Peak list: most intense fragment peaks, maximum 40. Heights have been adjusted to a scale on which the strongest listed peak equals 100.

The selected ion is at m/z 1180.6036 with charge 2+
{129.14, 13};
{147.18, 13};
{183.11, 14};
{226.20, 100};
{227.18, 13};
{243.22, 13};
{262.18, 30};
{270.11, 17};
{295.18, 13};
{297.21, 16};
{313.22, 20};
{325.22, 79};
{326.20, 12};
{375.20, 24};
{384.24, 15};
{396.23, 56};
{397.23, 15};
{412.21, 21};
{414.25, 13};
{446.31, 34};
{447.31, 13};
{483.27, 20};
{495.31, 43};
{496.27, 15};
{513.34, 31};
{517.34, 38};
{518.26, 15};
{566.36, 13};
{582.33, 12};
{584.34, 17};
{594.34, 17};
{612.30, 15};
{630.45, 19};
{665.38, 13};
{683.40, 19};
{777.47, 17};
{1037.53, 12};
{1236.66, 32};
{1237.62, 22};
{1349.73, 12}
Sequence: VTSPQVAVNDIGSAEDFLAAIDK (0.99)
Mods: none
Formula: C103H166N26O37
Theoretical neutral mass: 2359.1907 Da
Precursor error: +0.8 ppm
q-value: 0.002
Protein match: Small ribosomal subunit protein bS1 (rpsA, A0QYY6)
Ion assignments: {"495.31": "b5-H2O", "517.34": "y5", "446.31": "y4", "1236.66": "y12", "513.34": "b5", "262.18": "y2", "375.20": "y3", "1237.62": "y12 M+1", "683.40": "b7", "630.45": "y6", "777.47": "y7", "270.11": "b3-H2O", "594.34": "b6-H2O", "584.34": "a6", "518.26": "y5 M+1", "612.30": "b6", "183.11": "b2-H2O", "147.18": "y1", "447.31": "y4 M+1", "665.38": "b7-H2O", "129.14": "y1-H2O", "1349.73": "y13", "1037.53": "y20^2"}

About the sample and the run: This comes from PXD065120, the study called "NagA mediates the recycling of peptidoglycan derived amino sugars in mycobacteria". Sample organism: Mycolicibacterium smegmatis. The sample: material: whole cells; medium: Middlebrook 7H9; time: mid-exponential phase (OD600 0.8); genotype: nagA deletion mutant. Cleavage enzyme: trypsin. Instrument = Orbitrap Fusion. Fragment m/z values are accurate only to about 0.5.